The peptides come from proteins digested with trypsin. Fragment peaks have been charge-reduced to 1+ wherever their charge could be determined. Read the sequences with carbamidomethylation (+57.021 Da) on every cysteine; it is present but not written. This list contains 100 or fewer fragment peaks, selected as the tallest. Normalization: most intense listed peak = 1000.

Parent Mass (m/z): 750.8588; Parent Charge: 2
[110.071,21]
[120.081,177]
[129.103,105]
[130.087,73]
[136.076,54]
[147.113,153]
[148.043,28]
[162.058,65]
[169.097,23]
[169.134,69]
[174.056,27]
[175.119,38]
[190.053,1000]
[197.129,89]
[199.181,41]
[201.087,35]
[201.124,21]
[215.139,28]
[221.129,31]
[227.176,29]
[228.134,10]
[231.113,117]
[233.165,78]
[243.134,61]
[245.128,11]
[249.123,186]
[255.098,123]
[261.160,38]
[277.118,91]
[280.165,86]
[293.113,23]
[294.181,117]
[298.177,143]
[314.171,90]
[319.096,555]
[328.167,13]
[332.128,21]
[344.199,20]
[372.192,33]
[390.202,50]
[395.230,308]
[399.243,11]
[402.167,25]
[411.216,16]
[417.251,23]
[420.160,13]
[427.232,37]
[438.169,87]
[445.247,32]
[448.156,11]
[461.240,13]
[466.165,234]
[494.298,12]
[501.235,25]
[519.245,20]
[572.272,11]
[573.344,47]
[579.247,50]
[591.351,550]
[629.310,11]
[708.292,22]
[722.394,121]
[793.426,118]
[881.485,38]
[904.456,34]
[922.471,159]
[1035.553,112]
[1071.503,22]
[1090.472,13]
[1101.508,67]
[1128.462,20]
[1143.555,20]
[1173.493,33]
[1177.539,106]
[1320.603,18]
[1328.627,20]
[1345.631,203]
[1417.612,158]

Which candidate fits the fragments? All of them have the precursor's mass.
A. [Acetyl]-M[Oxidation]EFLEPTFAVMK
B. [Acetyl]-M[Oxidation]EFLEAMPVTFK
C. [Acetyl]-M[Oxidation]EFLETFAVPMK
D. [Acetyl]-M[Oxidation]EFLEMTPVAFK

[Acetyl]-M[Oxidation]EFLEAMPVTFK, listed as B. Matched ions (b and y): 9 for A, 14 for B, 9 for C and 10 for D.

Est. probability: 99%
Fragment ions: 190.053 b1; 319.096 b2; 591.351 y5; 395.230 y3; 466.165 b3; 249.123 int. TF; 120.081 imm F; 922.471 y8; 147.113 y1; 298.177 int. PVT; 255.098 b2-CH4SO; 722.394 y6; 793.426 y7; 294.181 y2; 231.113 int. TF-H2O; 1035.553 y9; 129.103 y1-H2O; 277.118 int. EF; 314.171 int. LEA; 197.129 int. PV; 438.169 a3; 280.165 int. PVT-H2O; 233.165 int. FL-CO; 130.087 y1-NH3; 169.134 int. PV-CO; 162.058 a1; 243.134 int. LE; 390.202 int. EFL; 579.247 b4; 573.344 y5-H2O; 261.160 int. FL; 201.087 int. EA; 904.456 y8-H2O; 372.192 int. EFL-H2O; 445.247 int. PVTF; 221.129 int. TF-CO; 215.139 int. LE-CO; 402.167 b3-CH4SO; 708.292 b5; 201.124 int. VT; 332.128 int. EAM; 519.245 int. EFLE; 328.167 int. MPV; 461.240 int. FLEA; 494.298 y4; 448.156 b3-H2O